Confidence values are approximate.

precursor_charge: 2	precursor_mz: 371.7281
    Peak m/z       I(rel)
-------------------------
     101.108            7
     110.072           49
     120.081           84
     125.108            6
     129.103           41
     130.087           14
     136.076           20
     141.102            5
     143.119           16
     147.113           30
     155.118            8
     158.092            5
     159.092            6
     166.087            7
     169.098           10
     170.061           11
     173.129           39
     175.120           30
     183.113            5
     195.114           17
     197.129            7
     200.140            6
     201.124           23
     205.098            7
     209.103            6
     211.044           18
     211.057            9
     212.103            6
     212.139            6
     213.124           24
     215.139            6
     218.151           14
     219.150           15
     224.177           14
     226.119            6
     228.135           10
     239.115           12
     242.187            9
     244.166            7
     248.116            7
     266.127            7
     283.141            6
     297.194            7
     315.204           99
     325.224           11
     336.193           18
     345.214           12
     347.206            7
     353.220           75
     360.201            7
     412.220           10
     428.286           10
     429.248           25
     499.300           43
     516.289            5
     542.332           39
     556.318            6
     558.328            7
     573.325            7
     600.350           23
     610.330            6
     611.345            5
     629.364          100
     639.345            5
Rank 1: LSLNPAK
Match confidence: 99%
Formula: C33H59N9O10
Theoretical neutral mass: 741.4385 Da
Taxon: Drosophila melanogaster
Order not shown by the fragments: none
Ions assigned: 101.108 immonium K, 129.103 y_1-H2O, 130.087 y_1-NH3, 147.113 y_1, 173.129 a_2, 183.113 b_2-H2O, 200.140 y_2-H2O, 201.124 b_2, 218.151 y_2, 283.141 internal NPA, 297.194 y_3-H2O, 315.204 y_3, 412.220 y_4-NH3, 429.248 y_4, 542.332 y_5, 629.364 y_6

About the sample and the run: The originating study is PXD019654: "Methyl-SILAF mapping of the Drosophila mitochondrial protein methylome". Sample origin: Drosophila melanogaster. Proteolysis: trypsin. Note that fragmentation was by HCD.